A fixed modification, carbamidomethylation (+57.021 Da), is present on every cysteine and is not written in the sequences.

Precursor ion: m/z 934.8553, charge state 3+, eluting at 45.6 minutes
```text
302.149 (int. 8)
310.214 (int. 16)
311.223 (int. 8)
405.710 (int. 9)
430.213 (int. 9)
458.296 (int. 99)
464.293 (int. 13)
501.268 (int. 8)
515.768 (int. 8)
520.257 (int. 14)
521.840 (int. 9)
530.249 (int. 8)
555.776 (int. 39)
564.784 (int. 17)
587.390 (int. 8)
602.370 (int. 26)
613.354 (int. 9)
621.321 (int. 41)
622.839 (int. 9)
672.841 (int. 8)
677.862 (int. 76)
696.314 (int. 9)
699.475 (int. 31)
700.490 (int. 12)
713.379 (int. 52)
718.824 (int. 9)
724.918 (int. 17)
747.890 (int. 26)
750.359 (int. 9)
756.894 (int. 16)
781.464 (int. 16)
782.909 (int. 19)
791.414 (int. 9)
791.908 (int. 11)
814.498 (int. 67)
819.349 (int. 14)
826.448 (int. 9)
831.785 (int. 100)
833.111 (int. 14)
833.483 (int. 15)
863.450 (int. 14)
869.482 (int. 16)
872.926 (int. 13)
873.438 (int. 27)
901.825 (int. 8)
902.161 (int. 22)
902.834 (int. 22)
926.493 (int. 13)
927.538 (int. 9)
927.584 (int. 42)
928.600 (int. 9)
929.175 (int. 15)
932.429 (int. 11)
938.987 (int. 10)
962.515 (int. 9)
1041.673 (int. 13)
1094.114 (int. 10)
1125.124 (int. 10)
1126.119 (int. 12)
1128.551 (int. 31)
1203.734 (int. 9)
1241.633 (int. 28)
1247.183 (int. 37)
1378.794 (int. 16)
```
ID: VPIPFGSEETALIASSYILDLKPTIK [good, 90%]
Modified residues: none
Calculated mass: 2801.5466 Da
Explained intensity: 47%
Bonds covered: 12 of 25
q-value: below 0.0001
Marked peaks: 302.149 int(PFG) | 310.214 b3 | 458.296 y4 | 464.293 y8++ | 602.370 y10++ | 699.475 y6 | 724.918 y13++ | 781.464 y14++ | 814.498 y7 | 831.785 y23+++ | 869.482 y24+++ | 901.825 y25+++ | 902.161 y25+++ M+1 | 927.584 y8 | 929.175 precursor-NH3+++ | 1125.124 y21++ | 1128.551 b11 | 1203.734 y10 | 1241.633 b12 | 1247.183 y23++

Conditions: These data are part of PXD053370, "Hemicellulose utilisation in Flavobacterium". The sample was obtained from Flavobacterium sp. F52. Experimental condition: strain: DSM2064 (UW101); material: whole cells; medium: minimal A medium with xyloglucan. The proteins underwent trypsin digestion. Spectra were acquired on Orbitrap Fusion.